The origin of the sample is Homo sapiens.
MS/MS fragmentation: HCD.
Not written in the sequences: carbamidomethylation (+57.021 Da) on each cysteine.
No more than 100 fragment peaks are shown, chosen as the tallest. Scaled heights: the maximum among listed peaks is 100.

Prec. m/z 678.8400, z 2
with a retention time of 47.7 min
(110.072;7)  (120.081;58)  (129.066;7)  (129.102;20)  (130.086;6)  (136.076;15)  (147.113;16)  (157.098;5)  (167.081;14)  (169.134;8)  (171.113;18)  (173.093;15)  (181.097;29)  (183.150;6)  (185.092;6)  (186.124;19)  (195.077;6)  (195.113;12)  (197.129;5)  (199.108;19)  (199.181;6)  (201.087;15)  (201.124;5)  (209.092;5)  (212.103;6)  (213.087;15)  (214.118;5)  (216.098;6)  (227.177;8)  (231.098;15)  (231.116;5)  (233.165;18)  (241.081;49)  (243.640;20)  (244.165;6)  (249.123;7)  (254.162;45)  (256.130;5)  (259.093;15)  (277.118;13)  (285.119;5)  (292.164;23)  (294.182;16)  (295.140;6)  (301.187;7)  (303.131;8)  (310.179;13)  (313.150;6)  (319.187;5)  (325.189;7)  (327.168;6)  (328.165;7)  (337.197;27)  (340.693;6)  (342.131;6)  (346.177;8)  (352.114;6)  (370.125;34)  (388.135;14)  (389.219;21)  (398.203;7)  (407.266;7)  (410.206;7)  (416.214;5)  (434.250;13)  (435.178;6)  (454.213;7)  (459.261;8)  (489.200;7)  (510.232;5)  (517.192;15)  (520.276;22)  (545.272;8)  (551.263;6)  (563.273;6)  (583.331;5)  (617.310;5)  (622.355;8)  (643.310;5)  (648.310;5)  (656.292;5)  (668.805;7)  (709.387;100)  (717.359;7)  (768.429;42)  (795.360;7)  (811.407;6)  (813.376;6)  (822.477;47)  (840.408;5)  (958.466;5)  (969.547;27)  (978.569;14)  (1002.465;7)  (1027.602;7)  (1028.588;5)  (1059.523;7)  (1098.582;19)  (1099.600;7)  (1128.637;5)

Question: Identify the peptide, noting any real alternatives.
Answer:
1. EEEFISNTLFK, 99%

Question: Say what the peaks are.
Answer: 120.08 = F immonium, 129.10 = y1-H2O, 130.09 = y1-NH3, 147.11 = y1, 231.10 = a2, 241.08 = b2-H2O, 259.09 = b2, 285.12 = internal SNT-H2O, 294.18 = y2, 303.13 = internal SNT, 370.13 = b3-H2O, 388.14 = b3, 407.27 = y3, 416.21 = internal ISNT, 517.19 = b4-H2O, 622.36 = y5, 709.39 = y6, 822.48 = y7, 969.55 = y8, 1098.58 = y9

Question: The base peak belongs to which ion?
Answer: Ion y6 is the peak at m/z 709.387: the last 6 residues (SNTLFK), charge 1+.

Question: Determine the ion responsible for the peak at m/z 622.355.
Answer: That's y5 at m/z 622.355, in other words the last 5 residues (NTLFK), charge 1+.

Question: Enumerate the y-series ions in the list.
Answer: y1, y2, y3, y5, y6, y7, y8 and y9.